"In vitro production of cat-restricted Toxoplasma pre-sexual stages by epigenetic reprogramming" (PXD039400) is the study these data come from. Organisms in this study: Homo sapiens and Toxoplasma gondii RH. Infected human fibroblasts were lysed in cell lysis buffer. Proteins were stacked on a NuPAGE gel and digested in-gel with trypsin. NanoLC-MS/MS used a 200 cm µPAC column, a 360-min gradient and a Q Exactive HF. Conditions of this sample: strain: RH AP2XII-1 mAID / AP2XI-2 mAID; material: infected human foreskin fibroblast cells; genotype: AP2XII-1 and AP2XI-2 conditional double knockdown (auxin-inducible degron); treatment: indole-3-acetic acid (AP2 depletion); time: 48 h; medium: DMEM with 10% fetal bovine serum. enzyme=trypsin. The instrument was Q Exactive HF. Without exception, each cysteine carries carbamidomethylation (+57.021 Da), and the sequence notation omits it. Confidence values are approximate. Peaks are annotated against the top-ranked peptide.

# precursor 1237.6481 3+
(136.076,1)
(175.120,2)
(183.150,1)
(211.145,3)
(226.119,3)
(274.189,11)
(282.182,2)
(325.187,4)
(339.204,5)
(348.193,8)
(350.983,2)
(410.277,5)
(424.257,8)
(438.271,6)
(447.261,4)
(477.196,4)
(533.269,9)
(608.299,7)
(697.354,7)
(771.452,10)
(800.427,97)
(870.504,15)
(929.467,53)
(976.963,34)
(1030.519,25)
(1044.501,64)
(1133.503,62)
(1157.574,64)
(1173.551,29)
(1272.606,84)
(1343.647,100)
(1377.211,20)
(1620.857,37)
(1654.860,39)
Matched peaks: 136.08 is imm Y; 175.12 is y1; 183.15 is internal-PL-CO; 211.15 is internal-PL; 226.12 is internal-PQ; 274.19 is y2; 282.18 is internal-PLA; 325.19 is internal-VPQ; 339.20 is internal-PLAG; 348.19 is b3; 424.26 is internal-VPQV; 438.27 is internal-PLAGV; 447.26 is b4; 477.20 is internal-PSYE; 533.27 is y5; 771.45 is b7; 800.43 is y8; 870.50 is b8; 929.47 is y9; 1044.50 is y10; 1157.57 is y11; 1272.61 is y12; 1343.65 is y13; 1654.86 is y16
Peptide candidates:
1) IAYVPQVVSDAPSYEPLAGVVLVADIDEPGIGSDVR | 90%
Elemental formula: C167H264N40O55
Calculated monoisotopic mass: 3709.9091 Da
Precursor error: +3.6 ppm
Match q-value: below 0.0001
Source protein: Putative transmembrane protein (BN1205_096250, B6K8R3)
Protein positions: 329-364
Measured neutral mass: 3709.922 Da
Residues whose order the peaks leave open: I1-Y3, P5-V7, S9-V20, V21-V23, P29-I31, G32-D34